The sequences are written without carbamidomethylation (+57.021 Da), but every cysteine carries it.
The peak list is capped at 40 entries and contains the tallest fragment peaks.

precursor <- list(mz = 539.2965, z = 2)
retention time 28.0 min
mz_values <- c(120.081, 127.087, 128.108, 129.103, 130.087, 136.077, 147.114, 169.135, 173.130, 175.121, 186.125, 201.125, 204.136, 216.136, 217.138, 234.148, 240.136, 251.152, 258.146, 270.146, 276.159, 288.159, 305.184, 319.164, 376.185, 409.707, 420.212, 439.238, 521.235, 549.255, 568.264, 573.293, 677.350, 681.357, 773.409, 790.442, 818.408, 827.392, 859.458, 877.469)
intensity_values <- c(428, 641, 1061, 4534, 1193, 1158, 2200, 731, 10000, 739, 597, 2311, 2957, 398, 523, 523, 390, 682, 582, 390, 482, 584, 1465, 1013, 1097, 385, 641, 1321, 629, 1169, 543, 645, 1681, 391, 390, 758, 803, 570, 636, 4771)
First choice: TVSLKEDTGK
Reliability: 0.99
Modified residues: none; Chemical formula: C45H80N12O18; Matched intensity: 74%; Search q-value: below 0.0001; Protein: Probable glutamine--tRNA ligase (A0A8R2R210); Residues: 771-780; Neutral mass: 1076.578 Da; Residues whose order the peaks leave open: T1-V2
Matched peaks: 129.103 [y1-H2O] | 130.087 [y1-NH3] | 147.114 [y1] | 173.130 [a2] | 186.125 [y2-H2O] | 201.125 [b2] | 204.136 [y2] | 240.136 [int. KE-H2O] | 258.146 [int. KE] | 270.146 [b3-H2O] | 288.159 [b3] | 305.184 [y3] | 420.212 [y4] | 439.238 [y8²⁺] | 549.255 [y5] | 677.350 [y6] | 773.409 [b7] | 790.442 [y7] | 859.458 [y8-H2O] | 877.469 [y8]

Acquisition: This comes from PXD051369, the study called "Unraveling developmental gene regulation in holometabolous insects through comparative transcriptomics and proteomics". The sample comes from Bombyx mori. Recorded for this sample: material: whole animal; time: egg, freshly laid (white); stage: egg. The peptides result from digestion with trypsin. Measured on Orbitrap Exploris 480 (HCD).